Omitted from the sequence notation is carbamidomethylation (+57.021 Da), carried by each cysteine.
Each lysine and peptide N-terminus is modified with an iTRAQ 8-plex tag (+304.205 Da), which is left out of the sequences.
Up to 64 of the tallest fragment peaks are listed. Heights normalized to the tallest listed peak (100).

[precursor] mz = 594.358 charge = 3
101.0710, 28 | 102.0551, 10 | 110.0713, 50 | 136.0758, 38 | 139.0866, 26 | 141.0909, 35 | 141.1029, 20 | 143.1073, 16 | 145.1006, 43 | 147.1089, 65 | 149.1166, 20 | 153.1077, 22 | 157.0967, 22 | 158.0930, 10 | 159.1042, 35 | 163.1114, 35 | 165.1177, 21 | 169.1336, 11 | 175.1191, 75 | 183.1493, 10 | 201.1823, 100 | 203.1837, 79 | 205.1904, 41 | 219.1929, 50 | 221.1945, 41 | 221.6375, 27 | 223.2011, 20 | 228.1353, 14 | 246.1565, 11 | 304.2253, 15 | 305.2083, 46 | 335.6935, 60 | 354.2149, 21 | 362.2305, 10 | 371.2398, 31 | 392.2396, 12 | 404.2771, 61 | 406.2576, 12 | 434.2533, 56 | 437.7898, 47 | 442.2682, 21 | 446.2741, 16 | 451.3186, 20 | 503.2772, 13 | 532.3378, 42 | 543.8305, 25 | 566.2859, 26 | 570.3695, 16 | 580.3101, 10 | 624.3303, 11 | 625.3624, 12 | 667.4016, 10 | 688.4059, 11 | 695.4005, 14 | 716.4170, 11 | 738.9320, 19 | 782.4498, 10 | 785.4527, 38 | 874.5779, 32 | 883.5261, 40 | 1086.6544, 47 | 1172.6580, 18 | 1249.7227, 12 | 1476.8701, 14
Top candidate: VQYPDAKPVR
Estimated confidence: highly likely, 90%
Modified residues: only the fixed ones
Calculated mass: 1780.0457 Da
Intensity explained: 28%
Cleavages seen: 6 of 9
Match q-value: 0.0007
Neutral mass: 1780.052 Da
Order taken from the database: P4-D5, A6-K7, P8-V9
Interpreted peaks:
101.0710, 28 immonium Q | 102.0551, 10 unassigned | 110.0713, 50 unassigned | 136.0758, 38 immonium Y | 139.0866, 26 unassigned | 141.0909, 35 unassigned | 141.1029, 20 unassigned | 143.1073, 16 unassigned | 145.1006, 43 unassigned | 147.1089, 65 unassigned | 149.1166, 20 unassigned | 153.1077, 22 unassigned | 157.0967, 22 unassigned | 158.0930, 10 y1-NH3 | 159.1042, 35 unassigned | 163.1114, 35 unassigned | 165.1177, 21 unassigned | 169.1336, 11 unassigned | 175.1191, 75 y1 | 183.1493, 10 unassigned | 201.1823, 100 unassigned | 203.1837, 79 unassigned | 205.1904, 41 unassigned | 219.1929, 50 unassigned | 221.1945, 41 unassigned | 221.6375, 27 unassigned | 223.2011, 20 unassigned | 228.1353, 14 unassigned | 246.1565, 11 unassigned | 304.2253, 15 unassigned | 305.2083, 46 unassigned | 335.6935, 60 unassigned | 354.2149, 21 y3-NH3 | 362.2305, 10 unassigned | 371.2398, 31 y3 | 392.2396, 12 unassigned | 404.2771, 61 b1 | 406.2576, 12 unassigned | 434.2533, 56 unassigned | 437.7898, 47 y5++ | 442.2682, 21 unassigned | 446.2741, 16 unassigned | 451.3186, 20 unassigned | 503.2772, 13 unassigned | 532.3378, 42 b2 | 543.8305, 25 y7++ | 566.2859, 26 unassigned | 570.3695, 16 unassigned | 580.3101, 10 unassigned | 624.3303, 11 unassigned | 625.3624, 12 y8++ | 667.4016, 10 a3 | 688.4059, 11 unassigned | 695.4005, 14 b3 | 716.4170, 11 unassigned | 738.9320, 19 unassigned | 782.4498, 10 unassigned | 785.4527, 38 unassigned | 874.5779, 32 y5 | 883.5261, 40 unassigned | 1086.6544, 47 y7 | 1172.6580, 18 unassigned | 1249.7227, 12 y8 | 1476.8701, 14 unassigned

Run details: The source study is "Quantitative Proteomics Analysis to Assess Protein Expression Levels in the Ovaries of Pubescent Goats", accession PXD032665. organism=Capra hircus. Recorded for this sample: strain: Anhui white goat; material: ovary; itraq mix: prepubertal and pubertal ovaries. Enzyme: trypsin. Spectrometer: Q Exactive HF.